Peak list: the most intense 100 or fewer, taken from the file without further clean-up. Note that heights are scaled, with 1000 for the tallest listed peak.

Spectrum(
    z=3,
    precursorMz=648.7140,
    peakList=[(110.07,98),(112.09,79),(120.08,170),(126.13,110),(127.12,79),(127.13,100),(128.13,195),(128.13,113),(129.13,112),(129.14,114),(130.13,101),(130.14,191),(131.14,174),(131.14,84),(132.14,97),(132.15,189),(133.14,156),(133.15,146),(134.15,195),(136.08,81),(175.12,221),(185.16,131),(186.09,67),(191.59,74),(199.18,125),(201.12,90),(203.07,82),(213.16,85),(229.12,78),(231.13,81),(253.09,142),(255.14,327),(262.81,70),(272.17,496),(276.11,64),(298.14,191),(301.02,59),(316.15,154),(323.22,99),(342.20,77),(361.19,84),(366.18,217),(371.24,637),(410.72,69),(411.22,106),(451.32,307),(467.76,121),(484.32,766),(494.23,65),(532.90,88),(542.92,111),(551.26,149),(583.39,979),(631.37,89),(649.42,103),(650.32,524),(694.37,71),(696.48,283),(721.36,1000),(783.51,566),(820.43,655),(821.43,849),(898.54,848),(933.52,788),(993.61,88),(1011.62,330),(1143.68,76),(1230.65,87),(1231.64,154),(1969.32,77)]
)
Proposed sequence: DHLQGVAVLLDSLVLVPR
Chance of being right: 99%
Chemical formula: C88H150N24O25 | Monoisotopic mass: 1943.1204 Da | Precursor mass error: -0.1 ppm | Intensity explained: 82% | Protein match: Laminin subunit beta-1 (LOC103062972, A0A9F2WH13) | Location: 645-662 | Protein's organism: Python bivittatus | Measured neutral mass: 1943.120 Da | Residues whose order the peaks leave open: D1-H2
Explained peaks: 110.07 = immonium H; 112.09 = immonium R-NH3; 126.13 = reporter ion; 127.12 = reporter ion; 127.13 = reporter ion; 128.13 = reporter ion; 128.13 = reporter ion; 129.13 = reporter ion; 129.14 = reporter ion; 130.13 = reporter ion; 130.14 = reporter ion; 131.14 = reporter ion; 131.14 = reporter ion; 132.14 = reporter ion; 132.15 = reporter ion; 133.14 = reporter ion; 133.15 = reporter ion; 134.15 = reporter ion; 175.12 = y1; 185.16 = int VL-CO; 186.09 = int QG; 201.12 = int SL; 203.07 = int DS; 213.16 = int VL; 229.12 = int LD; 253.09 = b2; 255.14 = y2-NH3; 272.17 = y2; 298.14 = int LDS-H2O; 316.15 = int LDS; 342.20 = int LLD; 361.19 = b7²⁺; 366.18 = b3; 371.24 = y3; 410.72 = b8²⁺; 484.32 = y4; 494.23 = b4; 551.26 = b5; 583.39 = y5; 650.32 = b6; 696.48 = y6; 721.36 = b7; 783.51 = y7; 820.43 = b8; 898.54 = y8; 933.52 = b9; 993.61 = y9-H2O; 1011.62 = y9; 1230.65 = b12-H2O; 1231.64 = b12-NH3

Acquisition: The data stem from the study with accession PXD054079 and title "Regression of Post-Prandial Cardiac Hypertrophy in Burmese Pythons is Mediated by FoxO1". organism=Python bivittatus. The sample: material: heart ventricle tissue; mixed: pooled feeding timepoints (TMT multiplex). Digestion: trypsin. Spectra from Q Exactive HF-X. Fragment m/z values are singly charged equivalents where a charge could be assigned, and as recorded otherwise.